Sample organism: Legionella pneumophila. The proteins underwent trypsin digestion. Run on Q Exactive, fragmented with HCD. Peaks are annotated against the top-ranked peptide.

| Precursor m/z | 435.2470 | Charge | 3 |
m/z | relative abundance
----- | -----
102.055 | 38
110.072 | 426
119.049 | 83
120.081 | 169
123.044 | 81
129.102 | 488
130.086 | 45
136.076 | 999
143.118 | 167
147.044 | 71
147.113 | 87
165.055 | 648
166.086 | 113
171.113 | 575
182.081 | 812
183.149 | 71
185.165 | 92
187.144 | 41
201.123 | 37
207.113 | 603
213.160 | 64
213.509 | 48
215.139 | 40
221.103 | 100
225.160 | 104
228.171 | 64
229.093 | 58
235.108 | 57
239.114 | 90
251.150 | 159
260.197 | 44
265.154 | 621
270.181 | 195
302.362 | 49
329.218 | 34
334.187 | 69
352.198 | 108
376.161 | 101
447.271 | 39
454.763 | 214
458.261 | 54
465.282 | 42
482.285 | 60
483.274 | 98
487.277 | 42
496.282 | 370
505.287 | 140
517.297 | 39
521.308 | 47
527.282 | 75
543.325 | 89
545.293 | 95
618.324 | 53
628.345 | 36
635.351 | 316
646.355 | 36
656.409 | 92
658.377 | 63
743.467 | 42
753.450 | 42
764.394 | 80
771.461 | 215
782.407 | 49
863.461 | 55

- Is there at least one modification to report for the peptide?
  No.

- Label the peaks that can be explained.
    182.08 y1
  646.36 y5
  228.17 b2
  329.22 b3
  458.26 b4
  545.29 b5
  658.38 b6
  771.46 b7
  454.76 b8²⁺
  505.29 b9²⁺
  628.35 y5-H2O
  527.28 b5-H2O
  753.45 b7-H2O
  496.28 b9-H2O²⁺
  517.30 a5
  743.47 a7
  334.19 int IHT-H2O
  352.20 int IHT
  465.28 int LIHT
  102.06 imm E
  110.07 imm H
  136.08 imm Y

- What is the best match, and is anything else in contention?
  {"KVTESLIHTIY": "very high, 99%"}

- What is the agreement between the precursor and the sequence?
  The calculated m/z is 435.2467, so the error is +0.6 ppm.